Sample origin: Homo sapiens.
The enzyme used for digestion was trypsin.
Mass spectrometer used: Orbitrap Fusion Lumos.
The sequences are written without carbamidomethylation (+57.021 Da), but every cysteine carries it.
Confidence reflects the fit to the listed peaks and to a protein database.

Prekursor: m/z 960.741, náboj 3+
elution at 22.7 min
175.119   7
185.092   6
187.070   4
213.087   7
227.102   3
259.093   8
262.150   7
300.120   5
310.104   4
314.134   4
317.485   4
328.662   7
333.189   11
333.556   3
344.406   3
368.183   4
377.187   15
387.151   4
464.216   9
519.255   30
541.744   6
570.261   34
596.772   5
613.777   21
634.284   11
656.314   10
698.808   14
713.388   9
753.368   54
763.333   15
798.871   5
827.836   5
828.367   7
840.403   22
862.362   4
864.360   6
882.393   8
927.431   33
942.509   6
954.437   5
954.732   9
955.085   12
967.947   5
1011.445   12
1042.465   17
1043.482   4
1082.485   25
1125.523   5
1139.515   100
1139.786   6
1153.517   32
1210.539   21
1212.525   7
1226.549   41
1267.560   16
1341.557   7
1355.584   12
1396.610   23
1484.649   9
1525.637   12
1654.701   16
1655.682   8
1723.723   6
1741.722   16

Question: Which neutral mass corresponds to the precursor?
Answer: It comes to 2879.201 Da, via (m/z − 1.00728) × 3.

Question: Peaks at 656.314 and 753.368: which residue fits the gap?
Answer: A gap of 97.054 fits proline (P), residue mass 97.053.

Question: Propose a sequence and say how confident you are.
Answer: SPEGPREEEAAGGEEESPDSSPHGEASR
Probability: 99%

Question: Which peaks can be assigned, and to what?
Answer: 175.119 y1, 262.150 y2, 333.189 y3, 519.255 y5, 656.314 y6, 328.662 y6^2+, 753.368 y7, 840.403 y8, 927.431 y9, 464.216 y9^2+, 1042.465 y10, 1139.515 y11, 570.261 y11^2+, 1226.549 y12, 613.777 y12^2+, 1355.584 y13, 1484.649 y14, 864.360 y17^2+, 185.092 b2, 314.134 b3, 377.187 b7^2+, 882.393 b8, 1011.445 b9, 1082.485 b10, 541.744 b10^2+, 1153.517 b11, 1210.539 b12, 1267.560 b13, 634.284 b13^2+, 1396.610 b14, 698.808 b14^2+, 1525.637 b15, 763.333 b15^2+, 1654.701 b16, 827.836 b16^2+, 1741.722 b17, 368.183 y7-H2O^2+, 596.772 b12-H2O^2+, 1723.723 b17-H2O, 862.362 b17-H2O^2+, 1125.523 a11, 954.732 parent-H2O^3+, 955.085 parent-NH3^3+, 187.070 EG internal, 213.087 PD internal, 227.102 PE internal, 259.093 EE internal, 300.120 SPD internal, 387.151 SPDS internal

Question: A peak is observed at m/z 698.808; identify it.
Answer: m/z: 698.808 | Ion: b14^2+ | Description: the first 14 residues (SPEGPREEEAAGGE), charge 2+